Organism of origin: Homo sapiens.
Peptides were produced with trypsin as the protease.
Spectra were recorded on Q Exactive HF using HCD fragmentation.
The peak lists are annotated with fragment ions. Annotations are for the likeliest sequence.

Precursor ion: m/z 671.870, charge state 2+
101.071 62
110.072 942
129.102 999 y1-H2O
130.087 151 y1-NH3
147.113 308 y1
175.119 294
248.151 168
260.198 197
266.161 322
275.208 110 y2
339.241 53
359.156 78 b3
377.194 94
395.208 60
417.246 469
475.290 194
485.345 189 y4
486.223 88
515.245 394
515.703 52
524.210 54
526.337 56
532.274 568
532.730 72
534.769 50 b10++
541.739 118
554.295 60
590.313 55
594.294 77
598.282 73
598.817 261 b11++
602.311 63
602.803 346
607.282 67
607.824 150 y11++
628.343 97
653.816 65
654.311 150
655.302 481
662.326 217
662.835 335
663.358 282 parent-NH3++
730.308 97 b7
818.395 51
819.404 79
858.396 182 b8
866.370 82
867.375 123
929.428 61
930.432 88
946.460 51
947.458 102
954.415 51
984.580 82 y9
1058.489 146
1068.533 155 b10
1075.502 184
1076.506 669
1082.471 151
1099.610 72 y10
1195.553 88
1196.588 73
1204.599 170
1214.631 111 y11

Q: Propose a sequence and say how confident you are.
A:
1. KDDGENAKPIKK (99%)

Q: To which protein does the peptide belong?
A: Ribonucleases P/MRP protein subunit POP1 (POP1, Q99575), residues 387 to 398.

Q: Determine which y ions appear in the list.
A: y1, y2, y4, y9, y10 and y11.

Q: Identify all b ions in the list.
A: b3, b7, b8, b10 and b11.

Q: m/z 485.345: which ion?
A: m/z 485.345 is assigned as y4, that is, the last 4 residues (PIKK), charge 1+.